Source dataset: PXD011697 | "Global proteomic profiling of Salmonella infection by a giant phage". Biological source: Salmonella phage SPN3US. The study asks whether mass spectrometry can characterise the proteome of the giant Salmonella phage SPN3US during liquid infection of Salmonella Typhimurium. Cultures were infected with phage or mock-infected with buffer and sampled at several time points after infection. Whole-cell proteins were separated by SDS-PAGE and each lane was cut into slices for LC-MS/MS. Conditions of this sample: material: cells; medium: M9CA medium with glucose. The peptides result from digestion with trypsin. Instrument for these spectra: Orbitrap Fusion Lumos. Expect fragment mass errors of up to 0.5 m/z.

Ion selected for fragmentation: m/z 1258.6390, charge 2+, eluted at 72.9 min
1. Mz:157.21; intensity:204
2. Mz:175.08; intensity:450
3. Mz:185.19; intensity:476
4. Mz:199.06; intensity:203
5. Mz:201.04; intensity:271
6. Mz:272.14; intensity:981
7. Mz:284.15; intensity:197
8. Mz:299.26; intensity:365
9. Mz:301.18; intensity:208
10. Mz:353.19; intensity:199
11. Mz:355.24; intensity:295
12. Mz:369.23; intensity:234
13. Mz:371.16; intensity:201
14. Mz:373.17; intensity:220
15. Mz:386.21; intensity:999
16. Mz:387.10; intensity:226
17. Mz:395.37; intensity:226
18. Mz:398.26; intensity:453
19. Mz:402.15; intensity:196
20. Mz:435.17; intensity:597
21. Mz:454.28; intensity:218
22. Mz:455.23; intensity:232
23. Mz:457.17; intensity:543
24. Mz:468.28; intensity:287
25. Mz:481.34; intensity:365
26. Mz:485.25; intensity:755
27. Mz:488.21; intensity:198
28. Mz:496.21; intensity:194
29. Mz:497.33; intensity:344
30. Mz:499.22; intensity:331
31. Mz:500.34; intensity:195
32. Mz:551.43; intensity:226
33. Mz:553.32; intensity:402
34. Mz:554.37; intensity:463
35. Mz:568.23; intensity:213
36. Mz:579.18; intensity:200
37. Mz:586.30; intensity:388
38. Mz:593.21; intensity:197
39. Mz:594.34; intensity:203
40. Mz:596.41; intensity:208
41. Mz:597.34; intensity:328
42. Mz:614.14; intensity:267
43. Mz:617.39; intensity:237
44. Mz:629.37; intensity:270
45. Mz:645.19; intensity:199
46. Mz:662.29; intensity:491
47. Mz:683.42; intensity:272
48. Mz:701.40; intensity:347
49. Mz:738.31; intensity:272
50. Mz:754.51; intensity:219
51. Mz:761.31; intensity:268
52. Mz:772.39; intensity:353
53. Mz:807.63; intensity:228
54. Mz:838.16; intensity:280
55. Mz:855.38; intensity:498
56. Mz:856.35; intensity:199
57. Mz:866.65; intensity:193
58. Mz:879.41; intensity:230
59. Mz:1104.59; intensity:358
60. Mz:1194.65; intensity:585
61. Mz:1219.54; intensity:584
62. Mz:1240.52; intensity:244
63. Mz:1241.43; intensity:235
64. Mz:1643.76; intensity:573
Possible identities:
* SPSNVTDATPTLLDTNQVQVYPR: 99%
Modified residues: none
Monoisotopic mass: 2515.2554 Da
Error: +3.2 ppm
Intensity explained: 45%
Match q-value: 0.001
Protein match: Uncharacterized protein (SPN3US_0022, G5DEB5)
Protein positions: 241-263
Order not fixed by the main ion series: S1-P2, S3-N4, P10-L13, T15-Q17, Q19-V20, Y21-P22
Peak assignments: b4 386.21 | y2 or b3 272.14 | b5 485.25 | y3 435.17 | y10 1219.54 | y14 1643.76 | b9-H2O 855.38 | y5 662.29 | b2 185.19 | y1 175.08 | b6 586.30 | y9 1104.59 | b8 772.39 | b7 701.40 | b5-NH3 468.28 | b7-H2O 683.42 | y6 761.31 | b4-NH3 369.23 | b4 isotope 387.10 | b6-H2O 568.23 | y1-H2O or a2 157.21